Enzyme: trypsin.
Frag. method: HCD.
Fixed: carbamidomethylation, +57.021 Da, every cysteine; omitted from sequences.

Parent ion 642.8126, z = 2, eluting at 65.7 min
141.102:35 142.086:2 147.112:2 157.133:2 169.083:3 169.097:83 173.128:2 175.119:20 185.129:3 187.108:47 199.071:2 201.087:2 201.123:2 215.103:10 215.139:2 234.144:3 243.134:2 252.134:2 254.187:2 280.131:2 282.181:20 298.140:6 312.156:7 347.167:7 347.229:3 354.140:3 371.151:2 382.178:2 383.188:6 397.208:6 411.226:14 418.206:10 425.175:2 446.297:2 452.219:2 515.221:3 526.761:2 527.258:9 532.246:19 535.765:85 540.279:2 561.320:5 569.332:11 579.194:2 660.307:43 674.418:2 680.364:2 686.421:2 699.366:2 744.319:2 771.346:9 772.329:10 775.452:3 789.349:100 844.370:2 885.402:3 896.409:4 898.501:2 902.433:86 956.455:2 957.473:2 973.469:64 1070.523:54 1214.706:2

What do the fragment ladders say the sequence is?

The precursor m/z of 642.8126 at charge 2+ translates to a neutral mass of 1283.611 Da.

y ladder as read from the C-terminus, with water plus a proton (19.018) as the base:
y1 175.119: +156.101 = R
y3 347.167: +172.048 = possibly D + G
y4 418.206: +71.039 = A
y5 532.246: +114.040 = N
y6 660.307: +128.061 = Q
y7 789.349: +129.042 = E
y8 902.433: +113.084 = L/I
y9 973.469: +71.036 = A
y10 1070.523: +97.054 = P
Last y ion to whole peptide (MH+): 214.09 = possibly D + V

b series | from N-terminus | start H+ (1.007):
b2 215.103: +214.096 = possibly D + V
b3 312.156: +97.053 = P

Sequence with mass gaps: {214.096}PALEQNA{172.048}R. L = Leu or Ile.

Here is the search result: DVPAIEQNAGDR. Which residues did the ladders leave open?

214.096 Da is DV, whose residues add up to 214.095.
172.048 Da is GD, whose residues add up to 172.048.
Whole peptide: calculated 1283.611 Da, measured 1283.611.

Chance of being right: 99%
Identified fragments:
PA-CO internal: 141.102
AI-CO internal: 157.133
PA internal: 169.097
y1: 175.119
AI internal: 185.129
a2: 187.108
b2: 215.103
IE-CO internal: 215.139
IE internal: 243.134
PAI internal: 282.181
b3: 312.156
y3: 347.167
PAIE internal: 411.226
y4: 418.206
y5-NH3: 515.221
y10-H2O++: 526.761
y5: 532.246
y10++: 535.765
y6: 660.307
y7-H2O: 771.346
y7-NH3: 772.329
y7: 789.349
y8-NH3: 885.402
y8: 902.433
y9: 973.469
y10: 1070.523